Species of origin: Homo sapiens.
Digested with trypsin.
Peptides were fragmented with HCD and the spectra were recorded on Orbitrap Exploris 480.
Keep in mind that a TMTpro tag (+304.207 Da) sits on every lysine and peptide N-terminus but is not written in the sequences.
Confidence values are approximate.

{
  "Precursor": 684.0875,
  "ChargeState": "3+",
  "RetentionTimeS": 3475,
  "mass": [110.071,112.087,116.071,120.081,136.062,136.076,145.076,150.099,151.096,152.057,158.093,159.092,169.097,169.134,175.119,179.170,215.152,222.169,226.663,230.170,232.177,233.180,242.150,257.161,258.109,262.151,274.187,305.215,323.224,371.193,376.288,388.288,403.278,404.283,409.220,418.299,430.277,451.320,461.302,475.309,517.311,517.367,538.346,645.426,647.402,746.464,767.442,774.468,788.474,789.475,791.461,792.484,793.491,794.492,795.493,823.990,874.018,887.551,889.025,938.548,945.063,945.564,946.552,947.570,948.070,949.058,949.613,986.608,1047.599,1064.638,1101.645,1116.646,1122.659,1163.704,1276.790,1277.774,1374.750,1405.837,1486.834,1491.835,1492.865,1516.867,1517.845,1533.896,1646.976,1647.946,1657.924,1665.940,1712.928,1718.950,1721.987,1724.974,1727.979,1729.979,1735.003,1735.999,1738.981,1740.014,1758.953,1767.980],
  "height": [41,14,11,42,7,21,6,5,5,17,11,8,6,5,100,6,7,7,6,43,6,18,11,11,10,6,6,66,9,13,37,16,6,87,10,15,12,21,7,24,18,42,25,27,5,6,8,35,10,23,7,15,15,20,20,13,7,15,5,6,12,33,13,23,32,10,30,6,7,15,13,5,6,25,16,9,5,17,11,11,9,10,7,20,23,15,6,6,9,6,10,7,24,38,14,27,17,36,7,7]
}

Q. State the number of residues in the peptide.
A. A total of 13 residues.

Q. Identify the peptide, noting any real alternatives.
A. VIQEIVDKSGVVR - 99%

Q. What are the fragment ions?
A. 112.087 immonium R-NH3, 158.093 y1-NH3, 175.119 y1, 257.161 y2-NH3, 274.187 y2, 305.215 cleaved tag, 371.193 internal IQE, 376.288 a1, 404.283 b1, 430.277 y4, 475.309 y6++, 517.311 y5, 517.367 b2, 645.426 b3, 647.402 internal VDK, 767.442 y11++, 774.468 b4, 823.990 y12++, 887.551 b5, 949.613 y6, 1064.638 y7, 1101.645 b7, 1163.704 y8, 1276.790 y9, 1405.837 y10, 1516.867 y11-NH3, 1533.896 y11, 1646.976 y12